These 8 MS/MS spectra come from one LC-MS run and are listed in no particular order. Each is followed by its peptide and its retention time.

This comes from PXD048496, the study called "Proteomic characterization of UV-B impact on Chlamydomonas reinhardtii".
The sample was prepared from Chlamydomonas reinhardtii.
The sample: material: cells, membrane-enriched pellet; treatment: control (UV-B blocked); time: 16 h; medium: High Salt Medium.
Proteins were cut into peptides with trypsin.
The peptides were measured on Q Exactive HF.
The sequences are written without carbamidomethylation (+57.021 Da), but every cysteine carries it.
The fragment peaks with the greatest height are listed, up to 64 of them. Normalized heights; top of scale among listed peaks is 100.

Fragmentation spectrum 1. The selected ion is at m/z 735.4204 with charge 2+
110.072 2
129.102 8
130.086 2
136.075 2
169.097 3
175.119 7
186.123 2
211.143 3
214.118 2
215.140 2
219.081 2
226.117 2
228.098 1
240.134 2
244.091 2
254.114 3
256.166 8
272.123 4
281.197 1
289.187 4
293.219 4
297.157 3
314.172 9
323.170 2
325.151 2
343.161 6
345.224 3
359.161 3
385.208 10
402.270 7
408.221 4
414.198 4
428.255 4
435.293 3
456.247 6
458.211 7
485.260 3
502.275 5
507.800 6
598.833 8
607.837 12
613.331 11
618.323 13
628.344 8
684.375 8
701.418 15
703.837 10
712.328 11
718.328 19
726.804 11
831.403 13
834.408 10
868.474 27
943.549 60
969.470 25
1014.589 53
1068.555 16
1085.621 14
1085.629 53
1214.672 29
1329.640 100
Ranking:
#1 AAIEAAGGKAEVLAAK (0.99)
Labelled peaks: 129.10 (y1-H2O), 130.09 (y1-NH3), 186.12 (int GK), 254.11 (int EAA-H2O), 256.17 (b3), 272.12 (int EAA), 289.19 (y3), 314.17 (int AIE), 385.21 (b4), 402.27 (y4), 456.25 (b5), 507.80 (y11++), 598.83 (y13-H2O++), 607.84 (y13++), 701.42 (y7), 943.55 (y10), 1014.59 (y11), 1068.56 (b12), 1085.63 (y12), 1214.67 (y13)
Retention time: 14.5 min

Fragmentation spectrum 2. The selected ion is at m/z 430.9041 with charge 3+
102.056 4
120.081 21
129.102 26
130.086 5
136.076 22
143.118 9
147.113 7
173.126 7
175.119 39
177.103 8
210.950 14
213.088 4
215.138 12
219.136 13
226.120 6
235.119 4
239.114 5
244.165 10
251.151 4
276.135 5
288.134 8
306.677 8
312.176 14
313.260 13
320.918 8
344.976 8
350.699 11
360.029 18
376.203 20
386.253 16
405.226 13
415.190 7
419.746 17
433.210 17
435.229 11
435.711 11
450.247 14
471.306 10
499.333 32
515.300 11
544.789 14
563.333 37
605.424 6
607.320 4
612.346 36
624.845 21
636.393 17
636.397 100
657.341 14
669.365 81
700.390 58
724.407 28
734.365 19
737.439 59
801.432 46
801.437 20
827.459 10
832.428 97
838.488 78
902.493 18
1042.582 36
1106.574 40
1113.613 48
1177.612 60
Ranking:
#1 IAGFTTHLM[Oxidation]KR (0.99)
Labelled peaks: 120.08 (imm(F)), 175.12 (y1), 276.14 (int AGF), 350.70 (y5++), 386.25 (y3-CH4SO), 450.25 (y3), 499.33 (y4-CH4SO), 544.79 (y9-H2O++), 563.33 (y4), 636.39 (y5-CH4SO), 700.39 (y5), 737.44 (y6-CH4SO), 801.44 (y6), 838.49 (y7-CH4SO), 902.49 (y7), 1042.58 (y9-CH4SO), 1106.57 (y9), 1113.61 (y10-CH4SO), 1177.61 (y10)
Retention time: 13.2 min

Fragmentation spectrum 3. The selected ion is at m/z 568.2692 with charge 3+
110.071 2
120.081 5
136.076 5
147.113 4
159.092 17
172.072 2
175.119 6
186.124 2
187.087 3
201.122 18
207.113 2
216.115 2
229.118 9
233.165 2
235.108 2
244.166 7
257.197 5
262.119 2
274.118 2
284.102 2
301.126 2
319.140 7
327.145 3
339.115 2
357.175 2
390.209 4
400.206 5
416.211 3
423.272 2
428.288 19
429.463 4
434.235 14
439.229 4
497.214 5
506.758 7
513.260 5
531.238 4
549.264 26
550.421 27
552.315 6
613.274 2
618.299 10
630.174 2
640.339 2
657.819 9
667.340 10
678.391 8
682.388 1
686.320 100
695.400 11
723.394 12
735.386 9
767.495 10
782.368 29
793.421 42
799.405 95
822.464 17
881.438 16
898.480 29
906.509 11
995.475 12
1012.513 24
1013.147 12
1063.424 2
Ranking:
#1 EGWNGFNVIHDTASR (0.99)
Labelled peaks: 110.07 (imm(H)), 120.08 (imm(F)), 159.09 (imm(W)), 172.07 (int NG), 175.12 (y1), 262.12 (int FN), 319.14 (int NGF), 400.21 (y7++), 434.24 (y4), 506.76 (y9++), 549.26 (y5), 686.32 (y6), 782.37 (y7-NH3), 799.41 (y7), 881.44 (y8-NH3), 898.48 (y8), 995.48 (y9-NH3), 1012.51 (y9)
Retention time: 41.9 min

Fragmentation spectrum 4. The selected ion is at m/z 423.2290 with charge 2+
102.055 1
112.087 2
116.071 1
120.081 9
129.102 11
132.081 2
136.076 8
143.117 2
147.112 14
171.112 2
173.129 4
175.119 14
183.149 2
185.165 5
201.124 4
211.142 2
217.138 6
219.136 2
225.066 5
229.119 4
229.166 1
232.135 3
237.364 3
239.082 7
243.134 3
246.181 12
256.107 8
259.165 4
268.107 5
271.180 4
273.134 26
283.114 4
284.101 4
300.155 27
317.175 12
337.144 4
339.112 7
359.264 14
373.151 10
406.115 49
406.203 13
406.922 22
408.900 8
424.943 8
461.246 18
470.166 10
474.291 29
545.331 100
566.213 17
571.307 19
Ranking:
#1 NWADLVK (0.99)
Labelled peaks: 129.10 (y1-H2O), 147.11 (y1), 246.18 (y2), 273.13 (a2), 284.10 (b2-NH3), 300.16 (int ADL), 359.26 (y3), 373.15 (int WAD), 470.17 (b4-NH3), 474.29 (y4), 545.33 (y5)
Retention time: 36.6 min

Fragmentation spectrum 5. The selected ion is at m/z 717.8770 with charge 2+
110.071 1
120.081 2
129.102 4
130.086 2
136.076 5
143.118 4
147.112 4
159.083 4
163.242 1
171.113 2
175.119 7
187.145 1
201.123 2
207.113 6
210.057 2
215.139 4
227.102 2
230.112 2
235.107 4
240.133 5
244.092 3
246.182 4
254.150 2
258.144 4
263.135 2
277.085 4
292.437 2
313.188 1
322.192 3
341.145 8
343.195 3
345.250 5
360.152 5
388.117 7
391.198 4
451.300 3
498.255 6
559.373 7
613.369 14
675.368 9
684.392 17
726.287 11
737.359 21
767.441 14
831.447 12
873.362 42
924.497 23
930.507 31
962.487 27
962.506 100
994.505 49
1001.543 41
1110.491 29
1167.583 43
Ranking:
#1 GIPDQSDYTLVVK (0.99)
Labelled peaks: 129.10 (y1-H2O), 130.09 (y1-NH3), 136.08 (imm(Y)), 143.12 (a2), 147.11 (y1), 171.11 (b2), 246.18 (y2), 345.25 (y3), 559.37 (y5), 924.50 (y8), 1167.58 (y10)
Retention time: 37.1 min

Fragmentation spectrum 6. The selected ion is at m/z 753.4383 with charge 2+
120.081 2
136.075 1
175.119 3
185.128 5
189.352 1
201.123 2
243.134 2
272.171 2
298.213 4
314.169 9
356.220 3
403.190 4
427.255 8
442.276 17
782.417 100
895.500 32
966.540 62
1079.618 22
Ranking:
#1 ALELLALPQDGLPR (0.99)
Labelled peaks: 175.12 (y1), 185.13 (b2), 243.13 (int LE), 272.17 (y2), 298.21 (int LLA), 314.17 (b3), 356.22 (int LEL), 427.26 (b4), 442.28 (y4), 782.42 (y7), 895.50 (y8), 966.54 (y9), 1079.62 (y10)
Retention time: 76.7 min

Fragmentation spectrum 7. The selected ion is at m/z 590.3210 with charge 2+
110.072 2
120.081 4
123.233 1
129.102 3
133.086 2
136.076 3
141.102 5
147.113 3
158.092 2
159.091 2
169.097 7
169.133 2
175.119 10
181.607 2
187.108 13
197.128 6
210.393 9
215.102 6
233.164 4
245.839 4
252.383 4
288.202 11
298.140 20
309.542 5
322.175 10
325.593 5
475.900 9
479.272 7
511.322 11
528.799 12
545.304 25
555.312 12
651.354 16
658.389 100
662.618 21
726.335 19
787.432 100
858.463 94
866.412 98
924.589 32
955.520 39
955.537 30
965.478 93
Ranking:
#1 [Gln->pyro-Glu]-QLPAELQELR (0.99)
Labelled peaks: 141.10 (int PA-CO), 158.09 (y1-NH3), 169.10 (int PA), 175.12 (y1), 197.13 (a2), 288.20 (y2), 298.14 (int PAE), 322.18 (b3), 545.30 (y4), 658.39 (y5), 787.43 (y6), 858.46 (y7), 955.52 (y8)
Retention time: 68.6 min

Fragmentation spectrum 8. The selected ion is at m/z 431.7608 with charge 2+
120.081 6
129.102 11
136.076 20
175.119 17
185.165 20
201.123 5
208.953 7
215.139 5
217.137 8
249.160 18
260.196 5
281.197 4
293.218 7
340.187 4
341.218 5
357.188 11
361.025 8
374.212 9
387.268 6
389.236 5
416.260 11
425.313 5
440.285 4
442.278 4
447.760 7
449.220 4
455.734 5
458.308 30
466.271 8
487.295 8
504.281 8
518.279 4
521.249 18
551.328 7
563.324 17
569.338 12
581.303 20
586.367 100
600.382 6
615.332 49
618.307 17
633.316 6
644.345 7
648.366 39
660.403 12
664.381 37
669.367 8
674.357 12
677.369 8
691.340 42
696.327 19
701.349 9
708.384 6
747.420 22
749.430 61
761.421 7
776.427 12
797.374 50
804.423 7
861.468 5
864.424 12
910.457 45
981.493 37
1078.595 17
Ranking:
#1 LYQAVIR (0.99)
Labelled peaks: 136.08 (imm(Y)), 175.12 (y1), 249.16 (a2), 387.27 (y3), 458.31 (y4), 569.34 (y5-NH3), 586.37 (y5), 749.43 (y6)
Looks chimeric with: IVPALTDDRYK, charge 3, m/z 430.91; its peaks: 581.30 (y4), 696.33 (y5), 797.37 (y6), 910.46 (y7), 981.49 (y8)
Retention time: 16.9 min